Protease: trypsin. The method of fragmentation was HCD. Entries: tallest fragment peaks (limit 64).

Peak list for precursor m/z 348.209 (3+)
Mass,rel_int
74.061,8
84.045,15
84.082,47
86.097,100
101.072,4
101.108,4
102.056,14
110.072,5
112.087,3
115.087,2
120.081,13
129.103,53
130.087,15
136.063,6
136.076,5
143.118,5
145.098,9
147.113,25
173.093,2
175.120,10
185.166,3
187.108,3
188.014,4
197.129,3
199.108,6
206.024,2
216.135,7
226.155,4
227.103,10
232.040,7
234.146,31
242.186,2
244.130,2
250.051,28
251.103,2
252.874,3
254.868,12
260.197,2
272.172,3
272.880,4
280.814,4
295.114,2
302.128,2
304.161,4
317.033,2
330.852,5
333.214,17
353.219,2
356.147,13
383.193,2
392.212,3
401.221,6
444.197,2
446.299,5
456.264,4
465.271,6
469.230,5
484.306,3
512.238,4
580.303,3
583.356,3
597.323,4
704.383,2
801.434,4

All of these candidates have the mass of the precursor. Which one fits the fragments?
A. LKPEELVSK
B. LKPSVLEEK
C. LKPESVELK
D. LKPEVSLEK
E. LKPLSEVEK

Choose A, LKPEELVSK.

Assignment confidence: near certain, 99%
Identified fragments: 86.097 = L/I immonium; 129.103 = y(1)-H2O; 84.082 = K-NH3 immonium; 234.146 = y(2); 147.113 = y(1); 333.214 = y(3); 130.087 = y(1)-NH3; 84.045 = E-H2O immonium; 102.056 = E immonium; 356.147 = PEE internal; 227.103 = PE internal; 74.061 = y(1)^2; 216.135 = y(2)-H2O; 199.108 = PE-CO internal; 465.271 = y(8)^2; 401.221 = y(7)^2; 446.299 = y(4); 469.230 = PEEL internal; 801.434 = y(7); 226.155 = KP internal; 597.323 = b(5); 456.264 = y(8)-H2O^2; 101.108 = K immonium; 392.212 = y(7)-H2O^2; 580.303 = b(5)-NH3; 187.108 = VS internal; 242.186 = b(2); 704.383 = y(6)